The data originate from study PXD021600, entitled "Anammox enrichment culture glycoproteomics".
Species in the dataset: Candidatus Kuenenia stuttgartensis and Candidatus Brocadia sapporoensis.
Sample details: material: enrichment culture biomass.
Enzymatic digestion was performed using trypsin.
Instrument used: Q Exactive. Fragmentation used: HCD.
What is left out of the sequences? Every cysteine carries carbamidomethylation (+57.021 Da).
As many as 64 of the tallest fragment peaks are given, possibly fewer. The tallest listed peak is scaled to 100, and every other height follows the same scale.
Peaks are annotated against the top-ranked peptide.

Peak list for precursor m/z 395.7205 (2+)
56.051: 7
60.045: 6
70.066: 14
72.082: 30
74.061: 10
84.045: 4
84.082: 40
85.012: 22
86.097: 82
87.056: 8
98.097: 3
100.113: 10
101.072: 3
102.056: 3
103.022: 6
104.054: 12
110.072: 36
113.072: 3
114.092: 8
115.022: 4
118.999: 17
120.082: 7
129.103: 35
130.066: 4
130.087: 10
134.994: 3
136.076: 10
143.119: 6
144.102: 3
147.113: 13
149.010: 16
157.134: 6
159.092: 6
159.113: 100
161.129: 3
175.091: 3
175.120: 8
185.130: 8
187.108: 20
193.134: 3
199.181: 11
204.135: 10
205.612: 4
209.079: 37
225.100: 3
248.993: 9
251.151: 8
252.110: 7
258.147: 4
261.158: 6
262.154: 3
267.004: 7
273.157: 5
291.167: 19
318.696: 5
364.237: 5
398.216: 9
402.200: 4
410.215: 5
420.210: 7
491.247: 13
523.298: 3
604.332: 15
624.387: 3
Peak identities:
147.11	y1
204.14	y2
291.17	y3
420.21	y4
491.25	y5
604.33	y6
187.11	b2
129.10	y1-H2O
130.09	y1-NH3
273.16	y3-H2O
402.20	y4-H2O
60.05	a1
159.11	a2
157.13	internal-LA-CO
185.13	internal-LA
72.08	V immonium
84.05	E-H2O immonium
84.08	K-NH3 immonium
86.10	L/I immonium
102.06	E immonium
Match: SVLAESGK - 99%
Formula: C33H59N9O13
Monoisotopic mass: 789.4232 Da
Precursor error: +4.1 ppm
Matched intensity: 54%
Cleavages seen: 6 of 7
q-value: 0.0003
Neutral mass: 789.426 Da
Stretches of unproven order: S1-V2